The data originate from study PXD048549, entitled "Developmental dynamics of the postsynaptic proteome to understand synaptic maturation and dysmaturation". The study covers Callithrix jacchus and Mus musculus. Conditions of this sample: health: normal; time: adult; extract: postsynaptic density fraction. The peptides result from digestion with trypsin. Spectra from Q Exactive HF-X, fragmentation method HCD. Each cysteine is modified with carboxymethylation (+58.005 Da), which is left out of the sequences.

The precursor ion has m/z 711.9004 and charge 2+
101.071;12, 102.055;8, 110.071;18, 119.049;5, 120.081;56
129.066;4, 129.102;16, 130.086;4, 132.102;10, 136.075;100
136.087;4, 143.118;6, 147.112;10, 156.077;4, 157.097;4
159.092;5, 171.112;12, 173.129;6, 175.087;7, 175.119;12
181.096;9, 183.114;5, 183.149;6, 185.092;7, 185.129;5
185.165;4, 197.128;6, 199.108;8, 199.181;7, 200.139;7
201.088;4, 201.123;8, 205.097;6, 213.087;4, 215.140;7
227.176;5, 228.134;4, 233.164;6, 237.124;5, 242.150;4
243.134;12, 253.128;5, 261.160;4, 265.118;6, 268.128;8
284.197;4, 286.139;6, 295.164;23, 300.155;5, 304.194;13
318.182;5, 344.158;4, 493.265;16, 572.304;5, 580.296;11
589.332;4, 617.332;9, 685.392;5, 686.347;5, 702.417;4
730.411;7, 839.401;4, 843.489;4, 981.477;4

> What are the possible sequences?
{"FGLEGLLLSPTYL": "99%"}

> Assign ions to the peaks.
132.102 [y1] | 295.164 [y2] | 493.265 [y4] | 580.296 [y5] | 205.097 [b2] | 318.182 [b3] | 617.332 [b6] | 730.411 [b7] | 843.489 [b8] | 589.332 [a6] | 702.417 [a7] | 143.118 [internal GL-28] | 157.097 [internal SP-28] | 171.112 [internal GL] | 173.129 [internal LS-28] | 181.096 [internal PT-18] | 183.114 [internal LS-18] | 185.092 [internal SP] | 199.108 [internal PT] | 199.181 [internal LL-28] | 201.123 [internal LS] | 215.140 [internal LE-28] | 227.176 [internal LL] | 237.124 [internal TY-28] | 243.134 [internal LE] | 265.118 [internal TY] | 268.128 [internal SPT-18] | 284.197 [internal GLL] | 286.139 [internal SPT] | 300.155 [internal GLE] | 102.055 [E immonium] | 120.081 [F immonium] | 136.075 [Y immonium]

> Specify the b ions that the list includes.
b2, b3, b6, b7 and b8.

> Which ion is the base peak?
m/z 136.075, ion Y immonium, the immonium ion of tyrosine.

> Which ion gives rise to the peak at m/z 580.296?
Assignment for m/z 580.296: y5, i.e. the last 5 residues (SPTYL), charge 1+.